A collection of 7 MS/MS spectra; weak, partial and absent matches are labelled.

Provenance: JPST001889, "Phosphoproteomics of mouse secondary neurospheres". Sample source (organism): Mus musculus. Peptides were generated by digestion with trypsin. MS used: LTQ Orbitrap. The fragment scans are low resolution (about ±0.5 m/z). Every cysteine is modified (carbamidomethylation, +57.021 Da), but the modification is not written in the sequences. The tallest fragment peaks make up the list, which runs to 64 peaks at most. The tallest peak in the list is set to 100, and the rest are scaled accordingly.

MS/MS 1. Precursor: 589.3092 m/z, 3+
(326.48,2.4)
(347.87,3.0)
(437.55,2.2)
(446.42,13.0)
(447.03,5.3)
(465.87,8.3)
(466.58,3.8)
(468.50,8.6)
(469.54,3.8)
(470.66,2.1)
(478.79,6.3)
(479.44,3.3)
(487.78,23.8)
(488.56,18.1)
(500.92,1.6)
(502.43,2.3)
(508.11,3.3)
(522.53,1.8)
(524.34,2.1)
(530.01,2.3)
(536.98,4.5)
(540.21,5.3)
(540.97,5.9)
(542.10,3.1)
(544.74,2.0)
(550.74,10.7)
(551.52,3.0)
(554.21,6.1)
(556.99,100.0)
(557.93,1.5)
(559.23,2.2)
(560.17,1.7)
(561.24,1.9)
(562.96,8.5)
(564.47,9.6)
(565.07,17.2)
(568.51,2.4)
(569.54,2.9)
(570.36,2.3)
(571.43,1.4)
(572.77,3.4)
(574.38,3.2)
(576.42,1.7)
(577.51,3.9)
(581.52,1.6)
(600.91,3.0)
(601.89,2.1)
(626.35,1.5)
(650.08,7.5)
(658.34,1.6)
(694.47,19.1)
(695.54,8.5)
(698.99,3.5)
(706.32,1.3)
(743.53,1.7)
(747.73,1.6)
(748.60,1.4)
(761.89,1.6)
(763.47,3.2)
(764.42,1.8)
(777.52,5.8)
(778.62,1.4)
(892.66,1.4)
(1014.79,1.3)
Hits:
1. RAEVLGHKT[Phospho]PEPVPR [secure]
Molecular formula: C74H125N24O24P | Intensity explained: 54% | Protein's organism: Mus musculus
Ions assigned:
(326.48,2.4) [?]
(347.87,3.0) [?]
(437.55,2.2) [?]
(446.42,13.0) [b8++]
(447.03,5.3) [?]
(465.87,8.3) [b12+++]
(466.58,3.8) [?]
(468.50,8.6) [y4]
(469.54,3.8) [?]
(470.66,2.1) [?]
(478.79,6.3) [?]
(479.44,3.3) [?]
(487.78,23.8) [b9-H3PO4++]
(488.56,18.1) [?]
(500.92,1.6) [?]
(502.43,2.3) [y8++]
(508.11,3.3) [?]
(522.53,1.8) [?]
(524.34,2.1) [?]
(530.01,2.3) [?]
(536.98,4.5) [?]
(540.21,5.3) [?]
(540.97,5.9) [?]
(542.10,3.1) [?]
(544.74,2.0) [?]
(550.74,10.7) [y10-H3PO4++]
(551.52,3.0) [?]
(554.21,6.1) [?]
(556.99,100.0) [prec-H3PO4+++]
(557.93,1.5) [?]
(559.23,2.2) [?]
(560.17,1.7) [?]
(561.24,1.9) [?]
(562.96,8.5) [?]
(564.47,9.6) [?]
(565.07,17.2) [?]
(568.51,2.4) [?]
(569.54,2.9) [b5]
(570.36,2.3) [?]
(571.43,1.4) [?]
(572.77,3.4) [?]
(574.38,3.2) [?]
(576.42,1.7) [?]
(577.51,3.9) [?]
(581.52,1.6) [?]
(600.91,3.0) [b11-H3PO4++]
(601.89,2.1) [?]
(626.35,1.5) [?]
(650.08,7.5) [?]
(658.34,1.6) [?]
(694.47,19.1) [y6]
(695.54,8.5) [y6 M+1]
(698.99,3.5) [?]
(706.32,1.3) [?]
(743.53,1.7) [?]
(747.73,1.6) [?]
(748.60,1.4) [?]
(761.89,1.6) [?]
(763.47,3.2) [b7]
(764.42,1.8) [b7 M+1]
(777.52,5.8) [y7-H3PO4]
(778.62,1.4) [y7-H3PO4 M+1]
(892.66,1.4) [?]
(1014.79,1.3) [?]

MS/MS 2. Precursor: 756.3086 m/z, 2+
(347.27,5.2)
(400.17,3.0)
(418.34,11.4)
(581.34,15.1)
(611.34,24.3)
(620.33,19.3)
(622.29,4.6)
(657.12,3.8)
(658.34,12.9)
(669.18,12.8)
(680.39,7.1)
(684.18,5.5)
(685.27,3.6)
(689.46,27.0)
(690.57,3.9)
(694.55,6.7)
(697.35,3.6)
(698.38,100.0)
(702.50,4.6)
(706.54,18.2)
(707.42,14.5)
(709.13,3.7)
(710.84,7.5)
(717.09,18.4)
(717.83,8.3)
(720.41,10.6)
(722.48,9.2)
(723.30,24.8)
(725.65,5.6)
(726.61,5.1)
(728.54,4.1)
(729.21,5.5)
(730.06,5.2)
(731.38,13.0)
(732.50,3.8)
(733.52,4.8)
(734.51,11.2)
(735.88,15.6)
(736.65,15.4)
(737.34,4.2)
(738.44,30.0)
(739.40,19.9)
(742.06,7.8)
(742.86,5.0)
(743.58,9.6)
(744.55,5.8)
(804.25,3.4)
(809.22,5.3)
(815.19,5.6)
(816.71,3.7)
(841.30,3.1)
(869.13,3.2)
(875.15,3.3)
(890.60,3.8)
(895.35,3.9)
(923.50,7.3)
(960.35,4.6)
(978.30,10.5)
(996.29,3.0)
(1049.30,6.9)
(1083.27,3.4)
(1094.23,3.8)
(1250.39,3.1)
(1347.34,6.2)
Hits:
1. SSSS[Phospho]CNDLYATVK [favoured]
2. SSS[Phospho]SCNDLYATVK [outside chance]
Protein's organism: Mus musculus
Ions assigned, assuming the first:
(347.27,5.2) [y3]
(400.17,3.0) [y4-H2O]
(418.34,11.4) [y4]
(581.34,15.1) [y5]
(611.34,24.3) [?]
(620.33,19.3) [y11-H3PO4++]
(622.29,4.6) [?]
(657.12,3.8) [?]
(658.34,12.9) [?]
(669.18,12.8) [y11++]
(680.39,7.1) [?]
(684.18,5.5) [?]
(685.27,3.6) [?]
(689.46,27.0) [?]
(690.57,3.9) [?]
(694.55,6.7) [y6]
(697.35,3.6) [?]
(698.38,100.0) [?]
(702.50,4.6) [?]
(706.54,18.2) [?]
(707.42,14.5) [?]
(709.13,3.7) [?]
(710.84,7.5) [?]
(717.09,18.4) [?]
(717.83,8.3) [?]
(720.41,10.6) [b7-H3PO4]
(722.48,9.2) [?]
(723.30,24.8) [?]
(725.65,5.6) [?]
(726.61,5.1) [?]
(728.54,4.1) [?]
(729.21,5.5) [?]
(730.06,5.2) [?]
(731.38,13.0) [?]
(732.50,3.8) [?]
(733.52,4.8) [?]
(734.51,11.2) [?]
(735.88,15.6) [?]
(736.65,15.4) [?]
(737.34,4.2) [?]
(738.44,30.0) [?]
(739.40,19.9) [?]
(742.06,7.8) [?]
(742.86,5.0) [?]
(743.58,9.6) [?]
(744.55,5.8) [?]
(804.25,3.4) [?]
(809.22,5.3) [?]
(815.19,5.6) [?]
(816.71,3.7) [?]
(841.30,3.1) [?]
(869.13,3.2) [?]
(875.15,3.3) [?]
(890.60,3.8) [?]
(895.35,3.9) [?]
(923.50,7.3) [y8]
(960.35,4.6) [?]
(978.30,10.5) [?]
(996.29,3.0) [b9-H3PO4]
(1049.30,6.9) [?]
(1083.27,3.4) [?]
(1094.23,3.8) [b9]
(1250.39,3.1) [y10]
(1347.34,6.2) [?]

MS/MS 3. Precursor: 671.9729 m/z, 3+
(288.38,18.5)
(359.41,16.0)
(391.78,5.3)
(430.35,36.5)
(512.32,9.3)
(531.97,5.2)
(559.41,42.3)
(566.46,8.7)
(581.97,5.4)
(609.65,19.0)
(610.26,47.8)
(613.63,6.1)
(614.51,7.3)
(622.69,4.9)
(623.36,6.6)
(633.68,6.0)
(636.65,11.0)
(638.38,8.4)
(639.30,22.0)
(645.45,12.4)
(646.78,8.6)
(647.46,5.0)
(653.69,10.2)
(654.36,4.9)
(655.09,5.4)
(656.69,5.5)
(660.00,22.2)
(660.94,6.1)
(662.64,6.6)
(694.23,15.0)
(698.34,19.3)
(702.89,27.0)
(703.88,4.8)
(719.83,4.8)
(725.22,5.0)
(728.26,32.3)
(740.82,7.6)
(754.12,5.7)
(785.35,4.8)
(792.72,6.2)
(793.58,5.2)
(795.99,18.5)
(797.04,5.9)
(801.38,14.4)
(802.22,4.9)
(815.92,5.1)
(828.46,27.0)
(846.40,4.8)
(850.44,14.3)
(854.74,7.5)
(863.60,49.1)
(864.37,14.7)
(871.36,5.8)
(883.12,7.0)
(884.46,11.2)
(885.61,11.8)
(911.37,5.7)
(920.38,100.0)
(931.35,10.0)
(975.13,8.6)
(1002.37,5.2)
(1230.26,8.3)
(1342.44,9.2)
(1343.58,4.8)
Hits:
1. SES[Phospho]LIDASEDSQLEAAIR [probable]
2. S[Phospho]ESLIDASEDSQLEAAIR [outside chance]
Molecular formula: C79H133N22O37P | Intensity explained: 54% | Protein's organism: Mus musculus
Ions assigned, assuming the first:
(288.38,18.5) [y2]
(359.41,16.0) [y3]
(391.78,5.3) [?]
(430.35,36.5) [y4]
(512.32,9.3) [b5-H3PO4]
(531.97,5.2) [?]
(559.41,42.3) [y5]
(566.46,8.7) [y10++]
(581.97,5.4) [?]
(609.65,19.0) [y11++]
(610.26,47.8) [?]
(613.63,6.1) [?]
(614.51,7.3) [?]
(622.69,4.9) [?]
(623.36,6.6) [?]
(633.68,6.0) [?]
(636.65,11.0) [?]
(638.38,8.4) [?]
(639.30,22.0) [?]
(645.45,12.4) [y12++]
(646.78,8.6) [?]
(647.46,5.0) [?]
(653.69,10.2) [?]
(654.36,4.9) [y6-H2O]
(655.09,5.4) [?]
(656.69,5.5) [?]
(660.00,22.2) [?]
(660.94,6.1) [?]
(662.64,6.6) [?]
(694.23,15.0) [?]
(698.34,19.3) [b7-H3PO4]
(702.89,27.0) [y13++]
(703.88,4.8) [?]
(719.83,4.8) [?]
(725.22,5.0) [b6]
(728.26,32.3) [b13++]
(740.82,7.6) [?]
(754.12,5.7) [?]
(785.35,4.8) [b8-H3PO4]
(792.72,6.2) [?]
(793.58,5.2) [?]
(795.99,18.5) [?]
(797.04,5.9) [?]
(801.38,14.4) [?]
(802.22,4.9) [?]
(815.92,5.1) [y15++]
(828.46,27.0) [b15++]
(846.40,4.8) [?]
(850.44,14.3) [y16-H3PO4++]
(854.74,7.5) [?]
(863.60,49.1) [b16++]
(864.37,14.7) [?]
(871.36,5.8) [?]
(883.12,7.0) [?]
(884.46,11.2) [?]
(885.61,11.8) [?]
(911.37,5.7) [?]
(920.38,100.0) [b17++]
(931.35,10.0) [?]
(975.13,8.6) [?]
(1002.37,5.2) [?]
(1230.26,8.3) [?]
(1342.44,9.2) [b12]
(1343.58,4.8) [b12 M+1]

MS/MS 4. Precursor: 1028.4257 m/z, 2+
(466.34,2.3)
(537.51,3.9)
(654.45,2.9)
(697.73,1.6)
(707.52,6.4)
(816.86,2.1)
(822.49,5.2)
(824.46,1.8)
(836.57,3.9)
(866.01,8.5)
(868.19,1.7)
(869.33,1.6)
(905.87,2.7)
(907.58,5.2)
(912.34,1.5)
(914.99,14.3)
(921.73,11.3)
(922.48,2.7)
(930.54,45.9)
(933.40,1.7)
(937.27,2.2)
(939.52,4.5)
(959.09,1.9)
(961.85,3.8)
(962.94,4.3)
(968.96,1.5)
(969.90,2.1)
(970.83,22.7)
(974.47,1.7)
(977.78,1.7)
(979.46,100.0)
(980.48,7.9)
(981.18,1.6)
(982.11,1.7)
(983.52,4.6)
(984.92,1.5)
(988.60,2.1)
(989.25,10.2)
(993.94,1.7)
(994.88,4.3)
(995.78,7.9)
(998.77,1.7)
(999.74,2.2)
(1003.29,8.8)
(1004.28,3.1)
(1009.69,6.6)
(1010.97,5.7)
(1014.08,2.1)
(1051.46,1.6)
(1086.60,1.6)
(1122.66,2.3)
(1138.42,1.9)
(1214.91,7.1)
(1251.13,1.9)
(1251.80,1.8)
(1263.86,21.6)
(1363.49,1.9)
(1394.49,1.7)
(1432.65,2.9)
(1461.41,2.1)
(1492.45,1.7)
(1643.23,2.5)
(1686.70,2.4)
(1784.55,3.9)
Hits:
1. NISLS[Phospho]S[Phospho]EEEAEGLAGHPR [favoured]
2. NIS[Phospho]LSS[Phospho]EEEAEGLAGHPR [outside chance]
3. NIS[Phospho]LS[Phospho]SEEEAEGLAGHPR [outside chance]
Protein's organism: Mus musculus
Ions assigned, assuming the first:
(466.34,2.3) [y4]
(537.51,3.9) [y5]
(654.45,2.9) [?]
(697.73,1.6) [?]
(707.52,6.4) [y7]
(816.86,2.1) [?]
(822.49,5.2) [y15-H3PO4++]
(824.46,1.8) [?]
(836.57,3.9) [y8]
(866.01,8.5) [y16-H3PO4++]
(868.19,1.7) [?]
(869.33,1.6) [?]
(905.87,2.7) [?]
(907.58,5.2) [y9]
(912.34,1.5) [?]
(914.99,14.3) [y16++]
(921.73,11.3) [?]
(922.48,2.7) [b8-H3PO4]
(930.54,45.9) [?]
(933.40,1.7) [?]
(937.27,2.2) [?]
(939.52,4.5) [?]
(959.09,1.9) [?]
(961.85,3.8) [?]
(962.94,4.3) [?]
(968.96,1.5) [?]
(969.90,2.1) [?]
(970.83,22.7) [?]
(974.47,1.7) [?]
(977.78,1.7) [?]
(979.46,100.0) [prec-H3PO4++]
(980.48,7.9) [?]
(981.18,1.6) [?]
(982.11,1.7) [?]
(983.52,4.6) [?]
(984.92,1.5) [?]
(988.60,2.1) [?]
(989.25,10.2) [?]
(993.94,1.7) [?]
(994.88,4.3) [?]
(995.78,7.9) [?]
(998.77,1.7) [?]
(999.74,2.2) [?]
(1003.29,8.8) [b8-NH3]
(1004.28,3.1) [b8-NH3 M+1]
(1009.69,6.6) [?]
(1010.97,5.7) [?]
(1014.08,2.1) [?]
(1051.46,1.6) [b9-H3PO4]
(1086.60,1.6) [?]
(1122.66,2.3) [b10-H3PO4]
(1138.42,1.9) [?]
(1214.91,7.1) [?]
(1251.13,1.9) [?]
(1251.80,1.8) [?]
(1263.86,21.6) [?]
(1363.49,1.9) [?]
(1394.49,1.7) [?]
(1432.65,2.9) [?]
(1461.41,2.1) [?]
(1492.45,1.7) [?]
(1643.23,2.5) [?]
(1686.70,2.4) [b16-H3PO4]
(1784.55,3.9) [?]

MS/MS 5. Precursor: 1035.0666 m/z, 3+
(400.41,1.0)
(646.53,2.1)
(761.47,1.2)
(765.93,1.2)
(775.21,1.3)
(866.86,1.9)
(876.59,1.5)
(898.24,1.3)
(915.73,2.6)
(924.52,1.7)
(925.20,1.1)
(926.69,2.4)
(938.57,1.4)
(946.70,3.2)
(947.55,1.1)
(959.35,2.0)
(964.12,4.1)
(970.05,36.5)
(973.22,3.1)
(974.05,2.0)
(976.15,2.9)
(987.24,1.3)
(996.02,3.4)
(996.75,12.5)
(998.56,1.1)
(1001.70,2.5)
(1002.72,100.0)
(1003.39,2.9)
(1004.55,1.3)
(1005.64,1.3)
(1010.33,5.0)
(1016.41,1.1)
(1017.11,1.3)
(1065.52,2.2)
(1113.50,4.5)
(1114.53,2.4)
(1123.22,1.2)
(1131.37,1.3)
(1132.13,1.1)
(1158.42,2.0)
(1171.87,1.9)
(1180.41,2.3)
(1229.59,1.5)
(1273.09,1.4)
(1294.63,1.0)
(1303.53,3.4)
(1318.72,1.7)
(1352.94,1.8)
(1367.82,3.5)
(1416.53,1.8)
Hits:
1. VEFRHEAEDCKFS[Phospho]DDS[Phospho]DDDFVQPR [probable]
Molecular formula: C124H181N35O53P2S | Intensity explained: 57% | Protein's organism: Mus musculus
Ions assigned:
(400.41,1.0) [?]
(646.53,2.1) [y5]
(761.47,1.2) [?]
(765.93,1.2) [?]
(775.21,1.3) [?]
(866.86,1.9) [?]
(876.59,1.5) [?]
(898.24,1.3) [?]
(915.73,2.6) [?]
(924.52,1.7) [?]
(925.20,1.1) [?]
(926.69,2.4) [y22-H3PO4+++]
(938.57,1.4) [?]
(946.70,3.2) [?]
(947.55,1.1) [?]
(959.35,2.0) [y22+++]
(964.12,4.1) [?]
(970.05,36.5) [?]
(973.22,3.1) [?]
(974.05,2.0) [?]
(976.15,2.9) [?]
(987.24,1.3) [?]
(996.02,3.4) [y15++]
(996.75,12.5) [y23-NH3+++]
(998.56,1.1) [?]
(1001.70,2.5) [?]
(1002.72,100.0) [prec-H3PO4+++]
(1003.39,2.9) [?]
(1004.55,1.3) [?]
(1005.64,1.3) [?]
(1010.33,5.0) [?]
(1016.41,1.1) [?]
(1017.11,1.3) [?]
(1065.52,2.2) [b17-H3PO4++]
(1113.50,4.5) [b9]
(1114.53,2.4) [?]
(1123.22,1.2) [?]
(1131.37,1.3) [?]
(1132.13,1.1) [?]
(1158.42,2.0) [?]
(1171.87,1.9) [?]
(1180.41,2.3) [b19-H3PO4++]
(1229.59,1.5) [?]
(1273.09,1.4) [?]
(1294.63,1.0) [?]
(1303.53,3.4) [b21-H3PO4++]
(1318.72,1.7) [?]
(1352.94,1.8) [?]
(1367.82,3.5) [b22-H3PO4++]
(1416.53,1.8) [?]

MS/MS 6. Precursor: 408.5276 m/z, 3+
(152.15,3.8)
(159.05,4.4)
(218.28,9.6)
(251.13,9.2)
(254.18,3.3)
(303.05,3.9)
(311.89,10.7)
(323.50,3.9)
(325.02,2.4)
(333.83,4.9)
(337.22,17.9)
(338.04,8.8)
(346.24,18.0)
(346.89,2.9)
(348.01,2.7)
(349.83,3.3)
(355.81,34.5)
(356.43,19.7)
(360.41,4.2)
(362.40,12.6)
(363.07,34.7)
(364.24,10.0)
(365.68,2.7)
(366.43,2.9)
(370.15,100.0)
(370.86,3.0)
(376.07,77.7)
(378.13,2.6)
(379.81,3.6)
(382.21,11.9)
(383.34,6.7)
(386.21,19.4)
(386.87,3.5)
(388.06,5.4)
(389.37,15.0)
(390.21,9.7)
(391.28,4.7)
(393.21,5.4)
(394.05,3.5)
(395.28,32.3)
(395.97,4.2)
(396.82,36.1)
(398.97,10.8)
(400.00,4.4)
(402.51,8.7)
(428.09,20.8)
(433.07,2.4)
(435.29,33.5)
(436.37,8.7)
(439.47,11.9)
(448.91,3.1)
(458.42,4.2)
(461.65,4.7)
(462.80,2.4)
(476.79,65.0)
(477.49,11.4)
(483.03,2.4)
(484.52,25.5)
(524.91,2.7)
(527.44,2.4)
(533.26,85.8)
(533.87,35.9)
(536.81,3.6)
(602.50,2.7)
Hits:
1. GTLGRHS[Phospho]PYR [secure]
Molecular formula: C49H79N18O17P | Intensity explained: 53% | Protein's organism: Mus musculus
Ions assigned:
(152.15,3.8) [?]
(159.05,4.4) [b2]
(218.28,9.6) [y3++]
(251.13,9.2) [?]
(254.18,3.3) [?]
(303.05,3.9) [?]
(311.89,10.7) [b6++]
(323.50,3.9) [?]
(325.02,2.4) [?]
(333.83,4.9) [?]
(337.22,17.9) [?]
(338.04,8.8) [?]
(346.24,18.0) [b7-H3PO4++]
(346.89,2.9) [?]
(348.01,2.7) [?]
(349.83,3.3) [?]
(355.81,34.5) [?]
(356.43,19.7) [?]
(360.41,4.2) [?]
(362.40,12.6) [?]
(363.07,34.7) [?]
(364.24,10.0) [?]
(365.68,2.7) [?]
(366.43,2.9) [?]
(370.15,100.0) [y5++]
(370.86,3.0) [?]
(376.07,77.7) [prec-H3PO4+++]
(378.13,2.6) [?]
(379.81,3.6) [?]
(382.21,11.9) [?]
(383.34,6.7) [?]
(386.21,19.4) [b7-H2O++]
(386.87,3.5) [?]
(388.06,5.4) [?]
(389.37,15.0) [?]
(390.21,9.7) [?]
(391.28,4.7) [?]
(393.21,5.4) [?]
(394.05,3.5) [?]
(395.28,32.3) [b7++]
(395.97,4.2) [?]
(396.82,36.1) [?]
(398.97,10.8) [?]
(400.00,4.4) [?]
(402.51,8.7) [?]
(428.09,20.8) [?]
(433.07,2.4) [?]
(435.29,33.5) [y3]
(436.37,8.7) [y3 M+1]
(439.47,11.9) [?]
(448.91,3.1) [?]
(458.42,4.2) [?]
(461.65,4.7) [?]
(462.80,2.4) [?]
(476.79,65.0) [y7++]
(477.49,11.4) [?]
(483.03,2.4) [?]
(484.52,25.5) [y8-H3PO4++]
(524.91,2.7) [?]
(527.44,2.4) [?]
(533.26,85.8) [y8++]
(533.87,35.9) [?]
(536.81,3.6) [?]
(602.50,2.7) [?]

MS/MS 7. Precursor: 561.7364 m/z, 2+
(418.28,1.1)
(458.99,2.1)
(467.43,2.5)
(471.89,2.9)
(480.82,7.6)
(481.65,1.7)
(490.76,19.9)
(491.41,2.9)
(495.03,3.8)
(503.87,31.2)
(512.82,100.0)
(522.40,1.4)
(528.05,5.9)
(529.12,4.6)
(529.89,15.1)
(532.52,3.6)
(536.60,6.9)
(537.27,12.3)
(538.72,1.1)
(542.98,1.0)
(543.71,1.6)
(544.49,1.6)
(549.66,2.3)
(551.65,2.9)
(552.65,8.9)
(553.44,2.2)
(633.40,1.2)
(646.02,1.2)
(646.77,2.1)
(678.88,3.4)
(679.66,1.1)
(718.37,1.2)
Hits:
1. [Acetyl]-M[Oxidation]NTS[Phospho]FTRK [uncertain]
2. [Acetyl]-M[Oxidation]NTSFT[Phospho]RK [outside chance]
3. [Acetyl]-M[Oxidation]NT[Phospho]SFTRK [outside chance]
Protein's organism: Mus musculus
Ions assigned, assuming the first:
(418.28,1.1) [?]
(458.99,2.1) [?]
(467.43,2.5) [?]
(471.89,2.9) [?]
(480.82,7.6) [?]
(481.65,1.7) [?]
(490.76,19.9) [?]
(491.41,2.9) [?]
(495.03,3.8) [?]
(503.87,31.2) [?]
(512.82,100.0) [prec-H3PO4++]
(522.40,1.4) [?]
(528.05,5.9) [?]
(529.12,4.6) [?]
(529.89,15.1) [?]
(532.52,3.6) [?]
(536.60,6.9) [?]
(537.27,12.3) [?]
(538.72,1.1) [?]
(542.98,1.0) [?]
(543.71,1.6) [?]
(544.49,1.6) [?]
(549.66,2.3) [?]
(551.65,2.9) [?]
(552.65,8.9) [prec-H2O++]
(553.44,2.2) [?]
(633.40,1.2) [?]
(646.02,1.2) [?]
(646.77,2.1) [?]
(678.88,3.4) [?]
(679.66,1.1) [?]
(718.37,1.2) [?]